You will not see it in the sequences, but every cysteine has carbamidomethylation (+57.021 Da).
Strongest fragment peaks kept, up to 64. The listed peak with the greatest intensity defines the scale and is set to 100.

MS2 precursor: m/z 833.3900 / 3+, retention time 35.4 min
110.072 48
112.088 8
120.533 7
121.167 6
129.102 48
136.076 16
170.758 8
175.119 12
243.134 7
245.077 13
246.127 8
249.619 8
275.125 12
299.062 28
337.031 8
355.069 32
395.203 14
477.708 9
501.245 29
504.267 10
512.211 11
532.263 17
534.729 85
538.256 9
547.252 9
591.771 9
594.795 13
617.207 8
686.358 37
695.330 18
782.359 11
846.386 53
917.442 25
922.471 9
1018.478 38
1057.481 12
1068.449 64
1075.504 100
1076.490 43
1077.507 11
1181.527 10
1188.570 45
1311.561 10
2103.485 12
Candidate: TGVHHYSGNN[+0.9840]IELGTACGKYYR, 75%; else TGVHHYSGN[+0.9840]NIELGTACGKYYR, 20%
Same sequence; the site is what is uncertain.
Protein match: Large ribosomal subunit protein eL30 (RPL30, P62888)
Location: 69-90
Species: Homo sapiens
Measured neutral mass: 2497.148 Da
Peaks accounted for for the leading candidate:
* 110.072 = imm. H
* 112.088 = imm. R-NH3
* 136.076 = imm. Y
* 175.119 = y1+
* 243.134 = internal IE
* 275.125 = internal HH
* 395.203 = b4+
* 501.245 = y3+
* 504.267 = a5+
* 532.263 = b5+
* 534.729 = b10++
* 538.256 = y9++
* 594.795 = y10++
* 686.358 = y5+
* 695.330 = b6+
* 782.359 = b7+
* 846.386 = y6+
* 1018.478 = y8+
* 1057.481 = y9-H2O+
* 1068.449 = b10+
* 1075.504 = y9+
* 1181.527 = b11+
* 1188.570 = y10+

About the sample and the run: organism=Homo sapiens. Peptides were generated by digestion with trypsin. Note that fragmentation was by HCD.